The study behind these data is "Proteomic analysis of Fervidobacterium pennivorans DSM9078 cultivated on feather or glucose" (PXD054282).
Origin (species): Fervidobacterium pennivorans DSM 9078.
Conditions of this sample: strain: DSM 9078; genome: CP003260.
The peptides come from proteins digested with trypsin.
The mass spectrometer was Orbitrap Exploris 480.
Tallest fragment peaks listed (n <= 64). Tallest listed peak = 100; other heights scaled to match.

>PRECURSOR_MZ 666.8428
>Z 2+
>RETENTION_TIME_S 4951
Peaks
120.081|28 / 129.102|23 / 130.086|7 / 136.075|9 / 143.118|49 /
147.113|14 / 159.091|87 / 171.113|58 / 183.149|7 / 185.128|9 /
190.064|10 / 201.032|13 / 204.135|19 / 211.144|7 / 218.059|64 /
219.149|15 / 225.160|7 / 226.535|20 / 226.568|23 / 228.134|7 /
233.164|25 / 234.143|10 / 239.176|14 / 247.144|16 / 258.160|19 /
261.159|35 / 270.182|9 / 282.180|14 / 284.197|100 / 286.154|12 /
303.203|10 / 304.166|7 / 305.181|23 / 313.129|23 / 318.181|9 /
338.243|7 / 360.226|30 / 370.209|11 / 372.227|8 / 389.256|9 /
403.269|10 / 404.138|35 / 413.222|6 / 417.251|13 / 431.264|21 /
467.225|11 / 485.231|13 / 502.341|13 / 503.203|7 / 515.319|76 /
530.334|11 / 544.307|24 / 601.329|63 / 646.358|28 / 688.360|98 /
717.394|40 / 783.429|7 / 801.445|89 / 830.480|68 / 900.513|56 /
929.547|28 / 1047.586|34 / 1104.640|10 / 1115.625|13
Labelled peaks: 147.113 y1 | 234.143 y2 | 305.181 y3 | 515.319 y5 | 646.358 y6 | 717.394 y7 | 830.480 y8 | 929.547 y9 | 1115.625 y10 | 218.059 b2 | 404.138 b3 | 503.203 b4 | 129.102 y1-H2O | 130.086 y1-NH3 | 190.064 a2 | 282.180 int PIA | 284.197 int VLA | 413.222 int LAMP | 159.091 Imm-W
Match: GC[Carbamidomethyl]WVLAMPIASK
Reliability: 0.99
Close rivals: none close
Mods: carbamidomethylation on C2; Molecular formula: C60H97N15O15S2; Error: -1.5 ppm; Intensity explained: 40%; Species: Fervidobacterium pennivorans; Neutral mass: 1331.671 Da; Residues the ladder does not order: G1-C2, P8-I9